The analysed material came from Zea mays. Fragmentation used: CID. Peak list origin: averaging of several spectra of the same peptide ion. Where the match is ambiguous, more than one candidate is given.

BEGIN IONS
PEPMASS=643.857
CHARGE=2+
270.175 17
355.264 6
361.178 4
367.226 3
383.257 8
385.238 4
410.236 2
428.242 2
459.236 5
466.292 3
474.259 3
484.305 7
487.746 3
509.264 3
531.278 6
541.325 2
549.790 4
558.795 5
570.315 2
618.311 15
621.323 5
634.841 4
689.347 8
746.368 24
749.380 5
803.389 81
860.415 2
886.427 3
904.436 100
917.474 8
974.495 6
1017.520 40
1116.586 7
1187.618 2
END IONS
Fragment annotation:
361.178	y3 +GER
474.259	y4 +I
531.278	y5 +G
618.311	y6 +S
689.347	y7 +A
746.368	y8 +G
803.389	y9 +G
904.436	y10 +T
1017.520	y11 +I
509.264	y11^2
1116.586	y12 +V
558.795	y12^2
1187.618	y13 +A
270.175	b3 +VAV
383.257	b4 +I
484.305	b5 +T
541.325	b6 +G
886.427	y10-H2O
549.790	y12-H2O^2
466.292	b5-H2O
355.264	a4
634.841	precursor-H2O^2
385.238	int. AVIT
Hits: {"VAVITGGASGIGER": "almost certain, 99%"}
Modifications: none
Chemical formula: C54H95N17O19
Calculated mass: 1285.6990 Da
Explained intensity: 90%
Order not fixed by the main ion series: G12-R14